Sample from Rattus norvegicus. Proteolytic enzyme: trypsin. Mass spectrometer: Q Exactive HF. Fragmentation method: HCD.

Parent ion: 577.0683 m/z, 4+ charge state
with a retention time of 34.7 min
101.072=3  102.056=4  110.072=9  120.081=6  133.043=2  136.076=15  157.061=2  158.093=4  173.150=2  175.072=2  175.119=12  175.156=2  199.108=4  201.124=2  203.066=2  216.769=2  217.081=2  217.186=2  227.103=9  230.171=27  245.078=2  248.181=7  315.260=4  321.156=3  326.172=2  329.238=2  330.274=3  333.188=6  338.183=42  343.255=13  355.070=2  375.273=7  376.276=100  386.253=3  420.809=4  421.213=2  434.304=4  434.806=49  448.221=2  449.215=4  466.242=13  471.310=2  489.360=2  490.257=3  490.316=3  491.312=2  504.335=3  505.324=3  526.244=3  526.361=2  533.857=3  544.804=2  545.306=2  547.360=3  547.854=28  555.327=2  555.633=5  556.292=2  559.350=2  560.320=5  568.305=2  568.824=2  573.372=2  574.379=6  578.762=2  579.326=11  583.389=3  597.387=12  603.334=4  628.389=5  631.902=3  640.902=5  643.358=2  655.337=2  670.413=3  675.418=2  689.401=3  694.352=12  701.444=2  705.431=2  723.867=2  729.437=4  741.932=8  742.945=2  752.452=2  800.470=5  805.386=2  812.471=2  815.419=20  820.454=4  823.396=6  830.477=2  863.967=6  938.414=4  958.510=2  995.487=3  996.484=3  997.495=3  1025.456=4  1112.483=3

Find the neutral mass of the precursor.
The value is 2304.244 Da, the product of (m/z − 1.00728) and 4.

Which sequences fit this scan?
(+229.16)-LPAK(+229.16)PEVSSDEDIQYR (very strong, 99%)

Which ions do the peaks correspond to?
{"y1": 175.119, "y2": 338.183, "y3": 466.242, "y4": 579.326, "y5": 694.352, "y6": 823.396, "y7": 938.414, "y8": 1025.456, "y9": 1112.483, "b1": 343.255, "b4 2+": 434.806, "b6 2+": 547.854, "b7 2+": 597.387, "b8 2+": 640.902, "b10 2+": 741.932, "b12 2+": 863.967, "y1-NH3": 158.093, "y2-NH3": 321.156, "y3-NH3": 449.215, "y6-H2O": 805.386, "b8-H2O 2+": 631.902, "b9-H2O 2+": 675.418, "a1": 315.260, "int(SS-H2O)": 157.061, "int(SS)": 175.072, "int(PE-CO)": 199.108, "int(SD)": 203.066, "int(DE-CO)": 217.081, "int(PE)": 227.103, "int(DE)": 245.078, "int(PEV)": 326.172, "int(PAK(+229.16)PE)": 752.452, "immonium Q": 101.072, "immonium E": 102.056, "immonium Y": 136.076, "whole tag": 230.171}